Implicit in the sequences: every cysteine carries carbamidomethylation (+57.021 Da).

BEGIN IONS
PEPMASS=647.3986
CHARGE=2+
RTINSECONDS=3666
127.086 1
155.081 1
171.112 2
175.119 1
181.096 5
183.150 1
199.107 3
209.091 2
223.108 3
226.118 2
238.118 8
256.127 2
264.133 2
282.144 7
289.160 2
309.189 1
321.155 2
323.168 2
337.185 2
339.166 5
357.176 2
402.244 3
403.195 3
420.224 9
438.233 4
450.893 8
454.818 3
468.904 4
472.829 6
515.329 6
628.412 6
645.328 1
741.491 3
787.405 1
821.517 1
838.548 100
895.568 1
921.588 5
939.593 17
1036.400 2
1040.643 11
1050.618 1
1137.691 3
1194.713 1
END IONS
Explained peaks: 127.086 (int GP-CO) | 155.081 (int GP) | 171.112 (int PT-CO) | 175.119 (y1) | 181.096 (int PT-H2O) | 199.107 (int PT) | 238.118 (int GPT-H2O) | 256.127 (int GPT) | 289.160 (y2) | 337.185 (b4-H2O) | 357.176 (int GPTT) | 402.244 (y3) | 438.233 (b5-H2O) | 515.329 (y4) | 628.412 (y5) | 741.491 (y6) | 821.517 (y7-NH3) | 838.548 (y7) | 921.588 (y8-H2O) | 939.593 (y8) | 1040.643 (y9) | 1137.691 (y10) | 1194.713 (y11)
Peptide candidates:
#1 VGPTTPIILINR	99%
Mods: none
Monoisotopic mass: 1292.7816 Da
Error: +0.8 ppm
Backbone bonds with an ion: 11 of 11
Species: Paramecium tetraurelia
Measured neutral mass: 1292.783 Da

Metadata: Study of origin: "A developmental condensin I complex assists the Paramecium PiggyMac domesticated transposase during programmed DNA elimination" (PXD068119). The sample was sourced from Paramecium tetraurelia. The peptides come from proteins digested with trypsin. Instrument: timsTOF Pro 2.